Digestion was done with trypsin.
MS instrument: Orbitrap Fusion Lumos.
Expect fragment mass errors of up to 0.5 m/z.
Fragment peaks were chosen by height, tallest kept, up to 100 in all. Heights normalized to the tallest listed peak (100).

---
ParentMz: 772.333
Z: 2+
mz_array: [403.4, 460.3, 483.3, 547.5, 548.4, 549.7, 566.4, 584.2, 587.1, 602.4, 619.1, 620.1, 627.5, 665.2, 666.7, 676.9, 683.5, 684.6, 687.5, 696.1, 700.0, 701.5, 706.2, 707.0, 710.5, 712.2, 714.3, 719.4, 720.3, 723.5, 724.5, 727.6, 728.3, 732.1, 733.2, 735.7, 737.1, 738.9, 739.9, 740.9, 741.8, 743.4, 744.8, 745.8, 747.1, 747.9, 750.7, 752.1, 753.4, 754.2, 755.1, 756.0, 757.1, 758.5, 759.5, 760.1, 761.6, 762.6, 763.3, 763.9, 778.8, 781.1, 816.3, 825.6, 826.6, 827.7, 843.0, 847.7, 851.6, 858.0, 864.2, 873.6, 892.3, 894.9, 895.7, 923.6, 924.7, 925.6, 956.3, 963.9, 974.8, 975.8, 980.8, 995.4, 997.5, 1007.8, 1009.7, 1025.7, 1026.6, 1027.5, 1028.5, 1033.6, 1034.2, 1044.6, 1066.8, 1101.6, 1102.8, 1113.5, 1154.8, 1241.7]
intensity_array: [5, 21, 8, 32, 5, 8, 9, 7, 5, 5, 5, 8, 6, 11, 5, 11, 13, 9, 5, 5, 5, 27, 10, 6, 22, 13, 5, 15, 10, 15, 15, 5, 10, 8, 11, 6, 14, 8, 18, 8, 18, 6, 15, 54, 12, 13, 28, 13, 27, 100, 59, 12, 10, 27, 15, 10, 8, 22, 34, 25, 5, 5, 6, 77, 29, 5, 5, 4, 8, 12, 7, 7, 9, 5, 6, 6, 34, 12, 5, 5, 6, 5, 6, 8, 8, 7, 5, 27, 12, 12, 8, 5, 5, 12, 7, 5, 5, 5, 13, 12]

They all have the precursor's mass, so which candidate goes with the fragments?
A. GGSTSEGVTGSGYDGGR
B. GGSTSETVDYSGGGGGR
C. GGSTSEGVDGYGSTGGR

Answer: B

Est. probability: 99%
Ions assigned: y5 (403.4) | y6 (460.3) | y7 (547.5) | y8 (710.5) | y9 (825.6) | y10 (924.7) | y11 (1025.7) | y12 (1154.8) | y13 (1241.7) | b8 (719.4) | b10 (997.5) | y11-H2O (1007.8) | b7-H2O (602.4) | b8-H2O (701.5) | b11-H2O (1066.8) | p-H2O 2+ (763.3) | y7 iso1 (548.4) | y9 iso1 (826.6) | y10 iso1 (925.6) | y11 iso1 (1026.6)